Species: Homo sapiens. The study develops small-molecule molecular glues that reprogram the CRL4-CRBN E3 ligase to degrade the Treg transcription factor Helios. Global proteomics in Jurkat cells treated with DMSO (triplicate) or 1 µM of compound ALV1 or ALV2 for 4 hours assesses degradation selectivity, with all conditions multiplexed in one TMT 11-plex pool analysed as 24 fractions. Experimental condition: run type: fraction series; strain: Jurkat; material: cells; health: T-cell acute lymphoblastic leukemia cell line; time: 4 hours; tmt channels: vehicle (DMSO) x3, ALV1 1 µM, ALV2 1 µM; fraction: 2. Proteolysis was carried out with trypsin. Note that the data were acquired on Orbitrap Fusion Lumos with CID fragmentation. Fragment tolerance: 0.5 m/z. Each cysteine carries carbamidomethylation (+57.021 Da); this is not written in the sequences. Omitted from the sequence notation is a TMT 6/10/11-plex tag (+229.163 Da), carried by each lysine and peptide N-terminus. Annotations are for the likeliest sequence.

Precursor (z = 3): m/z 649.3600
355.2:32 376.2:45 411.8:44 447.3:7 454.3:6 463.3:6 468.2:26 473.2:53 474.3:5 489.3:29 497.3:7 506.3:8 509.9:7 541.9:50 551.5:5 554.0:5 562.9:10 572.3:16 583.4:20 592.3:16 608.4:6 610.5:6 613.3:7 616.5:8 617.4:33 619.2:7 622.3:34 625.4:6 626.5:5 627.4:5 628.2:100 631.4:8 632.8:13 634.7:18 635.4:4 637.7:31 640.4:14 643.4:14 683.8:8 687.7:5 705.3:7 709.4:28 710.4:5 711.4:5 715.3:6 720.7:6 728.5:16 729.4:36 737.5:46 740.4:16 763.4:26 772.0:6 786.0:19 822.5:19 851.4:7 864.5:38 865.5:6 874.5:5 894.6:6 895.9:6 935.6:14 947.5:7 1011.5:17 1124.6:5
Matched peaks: 473.2 -> b2; 541.9 -> b7++; 737.5 -> y10++; 376.2 -> y1; 411.8 -> b5++; 864.5 -> y5; 729.4 -> b10++; 355.2 -> b4++; 489.3 -> y2; 709.4 -> b4; 468.2 -> b6++; 763.4 -> y4; 583.4 -> b8-H2O++; 786.0 -> b11++ or y11-H2O++; 822.5 -> b5; 1011.5 -> y6; 592.3 -> b8++; 572.3 -> b3; 728.5 -> y10-H2O++; 935.6 -> b6; 643.4 -> precursor-H2O+++; 640.4 -> b9-H2O++; 562.9 -> y7++; 631.4 -> y3-H2O; 506.3 -> y6++; 865.5 -> y5 M+1; 1124.6 -> y7; 710.4 -> b4 M+1; 474.3 -> b2 M+1
Proposed peptide: QDVHLLM[Oxidation]TNCIK
Chance of being right: 0.99
Modifications: oxidation on M7 | Formula: C78[13C]8H146N20[15N]2O24S2 | Error: +2.6 ppm | Intensity explained: 61% | Backbone bonds with an ion: 9 of 11 | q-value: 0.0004 | Source protein: AP-1 complex subunit gamma-1 (AP1G1, O43747) | Neutral mass: 1945.058 Da